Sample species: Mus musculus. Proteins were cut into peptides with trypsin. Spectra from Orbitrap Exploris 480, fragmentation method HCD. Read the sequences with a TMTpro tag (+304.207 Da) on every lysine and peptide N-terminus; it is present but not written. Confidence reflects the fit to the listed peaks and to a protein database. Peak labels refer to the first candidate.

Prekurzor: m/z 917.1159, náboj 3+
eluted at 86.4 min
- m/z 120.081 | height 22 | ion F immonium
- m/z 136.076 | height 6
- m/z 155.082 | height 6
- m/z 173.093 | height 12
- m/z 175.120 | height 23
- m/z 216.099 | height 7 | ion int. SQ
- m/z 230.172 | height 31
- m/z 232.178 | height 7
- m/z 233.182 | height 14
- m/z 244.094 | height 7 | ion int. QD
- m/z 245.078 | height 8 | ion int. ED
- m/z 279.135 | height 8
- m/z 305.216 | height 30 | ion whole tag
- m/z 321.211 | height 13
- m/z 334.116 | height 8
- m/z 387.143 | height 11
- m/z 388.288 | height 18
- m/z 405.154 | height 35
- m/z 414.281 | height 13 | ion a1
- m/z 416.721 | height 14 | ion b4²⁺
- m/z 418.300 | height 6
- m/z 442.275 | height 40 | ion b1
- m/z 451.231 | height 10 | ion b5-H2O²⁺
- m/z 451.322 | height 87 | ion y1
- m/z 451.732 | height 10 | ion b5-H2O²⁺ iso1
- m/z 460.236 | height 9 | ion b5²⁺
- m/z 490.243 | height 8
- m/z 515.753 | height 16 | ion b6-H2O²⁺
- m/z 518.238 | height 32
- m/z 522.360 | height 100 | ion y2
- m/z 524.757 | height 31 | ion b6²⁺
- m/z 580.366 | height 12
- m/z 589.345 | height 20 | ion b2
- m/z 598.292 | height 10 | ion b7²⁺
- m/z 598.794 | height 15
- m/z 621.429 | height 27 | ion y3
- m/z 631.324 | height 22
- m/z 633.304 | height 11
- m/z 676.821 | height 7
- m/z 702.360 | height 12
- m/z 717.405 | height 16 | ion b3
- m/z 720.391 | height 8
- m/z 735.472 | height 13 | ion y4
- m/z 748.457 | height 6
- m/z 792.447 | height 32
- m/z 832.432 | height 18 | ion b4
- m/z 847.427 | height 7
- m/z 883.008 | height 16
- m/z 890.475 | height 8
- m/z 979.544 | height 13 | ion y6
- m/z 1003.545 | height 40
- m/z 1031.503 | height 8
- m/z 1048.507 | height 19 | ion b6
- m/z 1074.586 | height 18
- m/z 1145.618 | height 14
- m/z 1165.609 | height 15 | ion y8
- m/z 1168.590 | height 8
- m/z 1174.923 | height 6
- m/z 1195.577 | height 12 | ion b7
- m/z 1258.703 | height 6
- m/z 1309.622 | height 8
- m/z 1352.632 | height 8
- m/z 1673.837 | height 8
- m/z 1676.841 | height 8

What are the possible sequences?
HFQDSEFSSSQGEDENVAK
Estimated probability: 99%

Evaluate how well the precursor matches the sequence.
The m/z calculates to 917.1114, so the error is +4.9 ppm.

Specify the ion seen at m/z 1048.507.
m/z 1048.507 = b6; the first 6 residues (HFQDSE), charge 1+.

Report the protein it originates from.
Soluble lamin-associated protein of 75 kDa (Fam169a, Q5XG69), residues 339 to 357.